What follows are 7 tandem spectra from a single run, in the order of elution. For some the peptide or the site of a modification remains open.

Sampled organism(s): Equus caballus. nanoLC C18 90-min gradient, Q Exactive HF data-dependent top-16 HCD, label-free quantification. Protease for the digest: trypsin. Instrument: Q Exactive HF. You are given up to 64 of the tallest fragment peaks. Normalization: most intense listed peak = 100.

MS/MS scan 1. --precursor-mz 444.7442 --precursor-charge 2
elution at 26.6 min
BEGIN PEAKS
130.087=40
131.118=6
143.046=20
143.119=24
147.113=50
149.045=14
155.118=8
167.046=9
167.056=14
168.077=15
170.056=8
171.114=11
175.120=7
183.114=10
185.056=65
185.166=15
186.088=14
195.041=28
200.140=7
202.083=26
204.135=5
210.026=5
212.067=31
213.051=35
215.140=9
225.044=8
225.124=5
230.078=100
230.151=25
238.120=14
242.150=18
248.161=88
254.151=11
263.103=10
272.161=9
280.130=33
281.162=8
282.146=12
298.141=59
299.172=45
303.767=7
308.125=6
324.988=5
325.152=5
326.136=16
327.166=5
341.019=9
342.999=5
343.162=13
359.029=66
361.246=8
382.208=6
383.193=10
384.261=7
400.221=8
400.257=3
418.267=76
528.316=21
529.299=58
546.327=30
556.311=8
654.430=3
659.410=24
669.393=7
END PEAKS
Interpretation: DNIQGITK
Posterior probability: 90%
Molecular formula: C37H65N11O14 | Residues the ladder does not order: D1-N2
Annotation:
y1-NH3	130.09
GI-CO internal	143.12
y1	147.11
GI internal	171.11
QG internal	186.09
a2	202.08
b2-H2O	212.07
b2-NH3	213.05
IT internal	215.14
b2	230.08
y2-H2O	230.15
IQ internal	242.15
y2	248.16
GIT-H2O internal	254.15
GIT internal	272.16
IQG internal	299.17
b3-H2O	325.15
b3-NH3	326.14
b3	343.16
y3	361.25
QGIT internal	400.22
y4-H2O	400.26
y4	418.27
y5-H2O	528.32
y5-NH3	529.30
y5	546.33
y6	659.41

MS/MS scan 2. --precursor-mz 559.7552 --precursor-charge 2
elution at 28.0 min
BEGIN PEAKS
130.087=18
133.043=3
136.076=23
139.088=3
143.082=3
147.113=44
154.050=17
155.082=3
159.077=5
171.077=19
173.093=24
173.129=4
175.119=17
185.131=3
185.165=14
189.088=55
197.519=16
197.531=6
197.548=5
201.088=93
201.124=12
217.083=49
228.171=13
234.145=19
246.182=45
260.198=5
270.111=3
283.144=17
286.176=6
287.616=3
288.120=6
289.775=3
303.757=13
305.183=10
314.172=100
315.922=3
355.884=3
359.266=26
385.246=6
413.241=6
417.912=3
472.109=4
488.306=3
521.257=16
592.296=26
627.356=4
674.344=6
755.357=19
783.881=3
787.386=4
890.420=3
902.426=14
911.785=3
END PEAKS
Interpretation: SEFYASEASK
Posterior probability: 99%
Molecular formula: C49H71N11O19 | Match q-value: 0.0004 | Residues the ladder does not order: S1-E2, S6-E7
Annotation:
y1-NH3	130.09
immonium Y	136.08
y1	147.11
a2	189.09
b2	217.08
y2	234.15
ASE-H2O internal	270.11
ASE internal	288.12
y3	305.18
y5	521.26
y6	592.30
y7	755.36
y8	902.43

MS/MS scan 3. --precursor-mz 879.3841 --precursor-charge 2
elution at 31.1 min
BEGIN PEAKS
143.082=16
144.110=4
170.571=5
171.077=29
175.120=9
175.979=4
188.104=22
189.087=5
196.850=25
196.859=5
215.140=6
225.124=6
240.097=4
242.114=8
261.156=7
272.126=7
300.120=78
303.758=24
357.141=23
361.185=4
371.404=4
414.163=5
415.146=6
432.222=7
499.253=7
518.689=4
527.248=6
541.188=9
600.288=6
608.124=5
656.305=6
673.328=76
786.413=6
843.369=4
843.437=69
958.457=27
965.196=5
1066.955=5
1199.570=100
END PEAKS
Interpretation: unknown

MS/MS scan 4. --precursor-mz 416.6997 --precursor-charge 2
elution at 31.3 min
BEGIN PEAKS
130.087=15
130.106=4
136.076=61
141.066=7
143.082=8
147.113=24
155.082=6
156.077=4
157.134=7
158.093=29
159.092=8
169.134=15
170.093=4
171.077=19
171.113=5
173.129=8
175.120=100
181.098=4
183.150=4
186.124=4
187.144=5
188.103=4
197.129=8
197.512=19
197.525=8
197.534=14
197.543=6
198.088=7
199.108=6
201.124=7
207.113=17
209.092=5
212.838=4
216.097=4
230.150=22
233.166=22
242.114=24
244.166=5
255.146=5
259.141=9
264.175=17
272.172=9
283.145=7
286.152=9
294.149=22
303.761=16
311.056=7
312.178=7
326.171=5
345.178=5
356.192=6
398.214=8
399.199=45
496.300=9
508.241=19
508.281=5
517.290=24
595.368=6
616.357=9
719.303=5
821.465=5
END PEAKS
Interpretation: unassigned

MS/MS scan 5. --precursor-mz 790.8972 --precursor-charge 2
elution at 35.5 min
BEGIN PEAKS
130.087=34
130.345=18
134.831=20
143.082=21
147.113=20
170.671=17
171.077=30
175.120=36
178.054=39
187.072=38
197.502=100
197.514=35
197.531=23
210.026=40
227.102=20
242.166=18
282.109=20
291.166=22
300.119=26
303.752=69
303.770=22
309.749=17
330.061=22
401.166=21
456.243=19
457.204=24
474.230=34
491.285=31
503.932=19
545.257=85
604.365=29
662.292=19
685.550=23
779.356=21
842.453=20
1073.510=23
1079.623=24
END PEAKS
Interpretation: ADVDM[Oxidation]KDSVISLSGK
Posterior probability: 90%
Molecular formula: C65H113N17O26S | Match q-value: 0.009 | Residues the ladder does not order: A1-D2, V3-D4, M5-V9, S11-L12, S13-G14
Annotation:
y1-NH3	130.09
y1	147.11
b2	187.07
y3	291.17
b4	401.17
y5	491.29
y6	604.37

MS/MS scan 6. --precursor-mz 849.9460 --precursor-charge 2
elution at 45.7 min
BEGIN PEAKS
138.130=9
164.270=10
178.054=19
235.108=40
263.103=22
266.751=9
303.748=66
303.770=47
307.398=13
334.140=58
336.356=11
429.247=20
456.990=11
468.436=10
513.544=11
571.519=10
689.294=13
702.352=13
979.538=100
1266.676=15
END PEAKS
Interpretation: DFAVSTVPVSSPSHLR
Posterior probability: 90%
Molecular formula: C75H119N21O24 | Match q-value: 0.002 | Residues the ladder does not order: D1-F2, S5-V7, P8-R16
Annotation:
a2	235.11
b2	263.10
b3	334.14
b7-H2O	702.35
y9	979.54
y12	1266.68

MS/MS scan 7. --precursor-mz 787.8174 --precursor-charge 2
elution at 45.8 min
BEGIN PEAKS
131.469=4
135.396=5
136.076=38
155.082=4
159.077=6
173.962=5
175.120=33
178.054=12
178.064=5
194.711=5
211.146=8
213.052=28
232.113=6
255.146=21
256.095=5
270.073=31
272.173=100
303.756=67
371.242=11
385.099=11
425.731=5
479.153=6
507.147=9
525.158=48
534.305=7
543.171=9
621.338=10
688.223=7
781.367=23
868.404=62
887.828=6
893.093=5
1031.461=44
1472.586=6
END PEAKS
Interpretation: no confident match